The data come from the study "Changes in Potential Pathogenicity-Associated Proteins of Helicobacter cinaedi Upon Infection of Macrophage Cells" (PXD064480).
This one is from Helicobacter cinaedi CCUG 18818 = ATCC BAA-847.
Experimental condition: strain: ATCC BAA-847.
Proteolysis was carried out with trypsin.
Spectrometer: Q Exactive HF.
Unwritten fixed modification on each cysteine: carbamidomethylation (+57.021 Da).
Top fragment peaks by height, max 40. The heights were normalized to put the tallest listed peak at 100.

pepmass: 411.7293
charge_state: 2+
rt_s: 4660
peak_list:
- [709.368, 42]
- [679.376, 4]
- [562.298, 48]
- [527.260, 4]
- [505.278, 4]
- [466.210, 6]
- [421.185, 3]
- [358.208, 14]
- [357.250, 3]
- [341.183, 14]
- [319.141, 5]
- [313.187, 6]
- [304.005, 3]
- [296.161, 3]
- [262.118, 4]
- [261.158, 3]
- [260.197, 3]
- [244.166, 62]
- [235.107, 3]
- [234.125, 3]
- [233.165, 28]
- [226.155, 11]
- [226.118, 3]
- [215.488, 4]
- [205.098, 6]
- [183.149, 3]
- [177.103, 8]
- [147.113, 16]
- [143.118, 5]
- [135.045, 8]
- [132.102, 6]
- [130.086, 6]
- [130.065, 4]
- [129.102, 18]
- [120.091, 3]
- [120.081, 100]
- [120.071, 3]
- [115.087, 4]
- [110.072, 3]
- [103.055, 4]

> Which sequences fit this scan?
IFGFNPK (99%)

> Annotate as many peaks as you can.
{"120.08": "Imm-F", "129.10": "y1-H2O", "130.09": "y1-NH3", "147.11": "y1", "177.10": "int(FG-CO)", "205.10": "int(FG)", "226.16": "y2-H2O", "233.17": "a2", "234.13": "int(FN-CO)", "244.17": "y2", "261.16": "b2", "262.12": "int(FN)", "319.14": "int(GFN)", "341.18": "y3-NH3", "358.21": "y3", "466.21": "int(FGFN)", "505.28": "y4", "562.30": "y5", "709.37": "y6"}

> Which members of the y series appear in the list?
y1, y2, y3, y4, y5 and y6.